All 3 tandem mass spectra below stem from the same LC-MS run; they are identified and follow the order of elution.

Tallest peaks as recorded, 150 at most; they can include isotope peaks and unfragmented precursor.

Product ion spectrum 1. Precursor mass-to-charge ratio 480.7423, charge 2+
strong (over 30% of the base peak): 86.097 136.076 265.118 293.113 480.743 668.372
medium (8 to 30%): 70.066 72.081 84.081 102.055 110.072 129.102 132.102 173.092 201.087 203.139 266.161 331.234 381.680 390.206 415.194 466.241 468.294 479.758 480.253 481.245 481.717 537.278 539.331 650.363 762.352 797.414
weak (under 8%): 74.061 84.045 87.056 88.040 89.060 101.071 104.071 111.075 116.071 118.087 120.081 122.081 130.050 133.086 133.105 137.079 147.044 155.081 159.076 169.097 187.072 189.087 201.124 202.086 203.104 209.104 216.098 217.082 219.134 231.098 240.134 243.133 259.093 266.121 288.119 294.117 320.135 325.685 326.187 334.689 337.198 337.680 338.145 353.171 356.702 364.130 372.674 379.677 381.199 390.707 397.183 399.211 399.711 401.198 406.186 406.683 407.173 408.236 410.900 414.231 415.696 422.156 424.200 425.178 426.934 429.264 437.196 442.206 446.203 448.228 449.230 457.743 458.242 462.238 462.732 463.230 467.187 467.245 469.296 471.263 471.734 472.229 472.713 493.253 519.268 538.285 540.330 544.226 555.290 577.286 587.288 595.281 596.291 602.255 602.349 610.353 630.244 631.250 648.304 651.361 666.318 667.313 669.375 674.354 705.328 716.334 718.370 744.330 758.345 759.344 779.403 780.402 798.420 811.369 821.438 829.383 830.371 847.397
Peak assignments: 136.076 immonium Y, 265.118 a2, 480.743 precursor^2, 293.113 b2, 668.372 y6, 86.097 immonium L/I, 481.245 precursor^2 iso1, 132.102 y1, 797.414 y7, 110.072 immonium H, 173.092 int(EA-CO), 468.294 y4, 331.234 y3, 539.331 y5, 102.055 immonium E, 466.241 int(EAHK), 203.139 y2, 415.194 b7^2, 266.161 int(HK), 201.087 int(EA), 84.081 immonium K-NH3, 650.363 y6-H2O, 390.206 y7-H2O^2, 669.375 y6 iso1, 422.156 b3, 399.211 y7^2, 338.145 int(EAH), 758.345 b6, 266.121 a2 iso1, 337.198 int(AHK), 325.685 y6-H2O^2, 137.079 immonium Y iso1, 471.734 precursor-H2O^2, 84.045 immonium E-H2O, 472.229 precursor-NH3^2, 779.403 y7-H2O, 829.383 b7, 798.420 y7 iso1, 294.117 b2 iso1, 415.696 b7^2 iso1, 408.236 int(AHKA), 334.689 y6^2, 379.677 b6^2, 651.361 y6-H2O iso1, 231.098 int(EE-CO), 467.245 int(EAHK) iso1, 390.707 y7-H2O^2 iso1, 406.186 b7-H2O^2, 320.135 int(EAH-H2O), 469.296 y4 iso1, 209.104 int(AH), 399.711 y7^2 iso1, 467.187 int(EEAH), 259.093 int(EE), 759.344 b6 iso1, 780.402 y7-H2O iso1, 540.330 y5 iso1, 811.369 b7-H2O, 111.075 immonium H iso1, 326.187 y6-H2O^2 iso1, 133.105 y1 iso1
Best match: YEEAHKAL (confidence 99%)

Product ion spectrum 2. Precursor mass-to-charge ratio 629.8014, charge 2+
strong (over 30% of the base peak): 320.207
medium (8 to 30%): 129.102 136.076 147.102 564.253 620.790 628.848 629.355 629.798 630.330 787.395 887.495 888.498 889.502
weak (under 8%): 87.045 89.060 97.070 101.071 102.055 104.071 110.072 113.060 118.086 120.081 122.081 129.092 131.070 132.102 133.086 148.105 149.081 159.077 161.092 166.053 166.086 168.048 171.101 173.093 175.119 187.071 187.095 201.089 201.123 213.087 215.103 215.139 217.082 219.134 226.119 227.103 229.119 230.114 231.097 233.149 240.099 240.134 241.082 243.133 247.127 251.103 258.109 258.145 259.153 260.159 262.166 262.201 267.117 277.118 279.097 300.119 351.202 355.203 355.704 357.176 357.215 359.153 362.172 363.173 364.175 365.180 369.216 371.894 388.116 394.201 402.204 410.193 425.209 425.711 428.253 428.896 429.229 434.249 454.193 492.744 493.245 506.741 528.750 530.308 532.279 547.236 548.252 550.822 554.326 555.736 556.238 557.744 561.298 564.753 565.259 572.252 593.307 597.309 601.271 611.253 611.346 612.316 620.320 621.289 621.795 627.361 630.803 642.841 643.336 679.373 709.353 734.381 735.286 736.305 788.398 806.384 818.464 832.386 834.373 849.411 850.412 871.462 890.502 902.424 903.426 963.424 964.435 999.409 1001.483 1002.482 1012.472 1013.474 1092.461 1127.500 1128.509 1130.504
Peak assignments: 629.798 precursor^2, 564.253 b9^2, 136.076 immonium Y, 620.790 precursor-H2O^2, 132.102 y1, 621.289 precursor-H2O^2 iso1, 247.127 y2, 564.753 b9^2 iso1, 849.411 b7, 1127.500 b9, 102.055 immonium E, 1012.472 b8, 555.736 b9-NH3^2, 240.134 b2-H2O, 621.795 precursor-H2O^2 iso2, 425.209 b7^2, 1128.509 b9 iso1, 556.238 b9-NH3^2 iso1, 850.412 b7 iso1, 229.119 y2-H2O, 734.381 b6, 1130.504 y9, 369.216 b3-NH3, 1013.474 b8 iso1, 832.386 b7-NH3, 532.279 b4-NH3, 565.259 b9^2 iso2, 258.145 b2, 506.741 b8^2, 410.193 y3, 425.711 b7^2 iso1
Best match: KEKYNADYDL (confidence 99%)

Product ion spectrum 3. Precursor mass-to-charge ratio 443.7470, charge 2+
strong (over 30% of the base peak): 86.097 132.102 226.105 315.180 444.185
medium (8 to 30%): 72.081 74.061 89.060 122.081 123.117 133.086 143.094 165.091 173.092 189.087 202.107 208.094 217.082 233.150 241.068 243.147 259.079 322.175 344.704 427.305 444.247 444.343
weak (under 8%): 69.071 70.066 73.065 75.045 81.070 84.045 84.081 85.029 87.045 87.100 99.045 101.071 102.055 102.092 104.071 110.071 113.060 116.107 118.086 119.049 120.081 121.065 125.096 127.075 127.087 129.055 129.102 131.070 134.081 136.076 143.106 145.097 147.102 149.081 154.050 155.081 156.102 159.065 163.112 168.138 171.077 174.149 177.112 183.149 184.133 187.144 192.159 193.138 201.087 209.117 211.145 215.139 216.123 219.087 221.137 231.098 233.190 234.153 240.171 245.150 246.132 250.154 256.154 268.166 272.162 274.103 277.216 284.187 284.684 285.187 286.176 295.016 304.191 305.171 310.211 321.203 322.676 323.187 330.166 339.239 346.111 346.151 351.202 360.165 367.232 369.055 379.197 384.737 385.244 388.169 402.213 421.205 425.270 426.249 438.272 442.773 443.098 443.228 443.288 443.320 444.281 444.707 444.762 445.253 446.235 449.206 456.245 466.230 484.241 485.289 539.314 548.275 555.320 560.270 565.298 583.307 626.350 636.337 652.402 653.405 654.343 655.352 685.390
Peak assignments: 86.097 immonium L/I, 132.102 y1, 74.061 immonium T, 233.150 y2, 72.081 immonium V, 189.087 a2, 217.082 b2, 215.139 y2-H2O, 385.244 y4-H2O, 268.166 int(GPI), 286.176 y3-H2O, 652.402 y7-H2O, 70.066 immonium P, 583.307 b6, 484.241 b5, 565.298 b6-H2O, 654.343 b7, 367.232 int(GPIV), 466.230 b5-H2O, 87.100 immonium L/I iso1, 102.055 immonium E, 456.245 a5, 636.337 b7-H2O, 274.103 b3, 234.153 y2 iso1, 84.045 immonium E-H2O, 304.191 y3, 310.211 int(PIV), 653.405 y7-H2O iso1, 626.350 a7, 272.162 int(VAT), 655.352 b7 iso1
Best match: SEGPIVATL (confidence 99%)

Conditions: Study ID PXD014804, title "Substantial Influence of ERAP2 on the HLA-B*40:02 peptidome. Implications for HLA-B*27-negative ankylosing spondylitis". Derived from Homo sapiens. Sample details: strain: HMy2.C1R transfected with HLA-B*40:02; material: B lymphoblastoid cells; extract: HLA class I-bound peptides (W6/32 immunoaffinity, acid elution). There was no protease digestion in this experiment. Fragmentation by HCD; spectra measured on Q Exactive.